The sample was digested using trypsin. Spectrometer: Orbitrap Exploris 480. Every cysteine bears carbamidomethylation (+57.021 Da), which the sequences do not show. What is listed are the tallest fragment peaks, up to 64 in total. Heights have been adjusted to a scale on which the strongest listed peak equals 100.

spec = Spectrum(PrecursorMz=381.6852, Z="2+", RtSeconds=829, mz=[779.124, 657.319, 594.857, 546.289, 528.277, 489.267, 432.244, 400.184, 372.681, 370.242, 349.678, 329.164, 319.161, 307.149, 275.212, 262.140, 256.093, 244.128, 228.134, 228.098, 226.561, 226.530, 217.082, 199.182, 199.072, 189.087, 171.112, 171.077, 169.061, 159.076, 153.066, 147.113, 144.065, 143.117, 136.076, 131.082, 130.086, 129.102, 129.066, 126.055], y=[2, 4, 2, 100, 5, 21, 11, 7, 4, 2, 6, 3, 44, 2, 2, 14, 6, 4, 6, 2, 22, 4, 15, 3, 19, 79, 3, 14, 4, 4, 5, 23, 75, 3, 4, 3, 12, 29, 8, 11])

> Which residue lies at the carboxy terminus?
K = lysine.

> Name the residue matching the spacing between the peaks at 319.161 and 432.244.
The spacing comes out at 113.083. That corresponds to leucine or isoleucine (L/I), residue mass 113.084.

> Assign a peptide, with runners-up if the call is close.
DTGGLGDK - firm, 99%

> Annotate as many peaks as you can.
y1 147.113, y2 262.140, y3 319.161, y4 432.244, y5 489.267, y6 546.289, b2 217.082, y1-H2O 129.102, y1-NH3 130.086, y2-H2O 244.128, y6-H2O 528.277, b2-H2O 199.072, b3-H2O 256.093, a2 189.087, precursor-H2O²⁺ 372.681, TG-CO internal 131.082, GL-CO internal 143.117, TG internal 159.076, GL internal 171.112, GGL internal 228.134

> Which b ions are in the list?
b2.

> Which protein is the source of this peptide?
Membrane protein (JM64_07620, A0A172T4E5, Fervidobacterium pennivorans), residues 27 to 34 (not unique: other genes encoding it, 6).

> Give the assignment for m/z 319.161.
mz=319.161; ion=y3; description=the last 3 residues (GDK), charge 1+